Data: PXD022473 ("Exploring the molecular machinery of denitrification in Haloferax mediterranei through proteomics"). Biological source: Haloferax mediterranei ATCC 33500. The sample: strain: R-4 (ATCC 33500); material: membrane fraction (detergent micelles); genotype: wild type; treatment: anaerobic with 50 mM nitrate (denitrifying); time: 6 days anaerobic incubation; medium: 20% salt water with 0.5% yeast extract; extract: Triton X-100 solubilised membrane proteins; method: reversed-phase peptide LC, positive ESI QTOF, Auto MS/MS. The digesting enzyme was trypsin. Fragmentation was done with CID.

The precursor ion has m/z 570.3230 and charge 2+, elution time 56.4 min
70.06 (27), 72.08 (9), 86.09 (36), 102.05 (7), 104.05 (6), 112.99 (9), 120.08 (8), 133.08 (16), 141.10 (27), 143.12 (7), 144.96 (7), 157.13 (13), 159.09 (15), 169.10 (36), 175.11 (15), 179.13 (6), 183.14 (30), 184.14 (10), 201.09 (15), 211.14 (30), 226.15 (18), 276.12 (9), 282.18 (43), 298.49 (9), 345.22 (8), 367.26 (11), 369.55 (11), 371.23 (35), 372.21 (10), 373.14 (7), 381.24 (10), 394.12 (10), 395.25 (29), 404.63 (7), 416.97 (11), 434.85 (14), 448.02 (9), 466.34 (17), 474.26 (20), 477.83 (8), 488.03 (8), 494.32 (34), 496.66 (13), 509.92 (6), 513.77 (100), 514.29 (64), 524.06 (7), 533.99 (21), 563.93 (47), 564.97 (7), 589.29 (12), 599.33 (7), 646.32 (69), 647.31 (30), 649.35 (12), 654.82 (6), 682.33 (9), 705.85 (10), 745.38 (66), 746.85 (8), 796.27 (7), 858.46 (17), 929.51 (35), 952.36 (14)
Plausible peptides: {"LPALVGDEVAR": "99%"}
Monoisotopic mass: 1138.6346 Da | Matched intensity: 30% | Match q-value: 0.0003 | Protein's organism: Haloferax mediterranei | Precursor neutral mass: 1138.631 Da | Residues whose order the peaks leave open: L1-P2, E8-R11
Peaks accounted for: imm P = 70.06; imm V = 72.08; imm L/I = 86.09; imm E = 102.05; b(2) = 211.14; b(3) = 282.18; y(4) = 474.26; y(5) = 589.29; y(6) = 646.32; y(7) = 745.38; y(8) = 858.46; y(9) = 929.51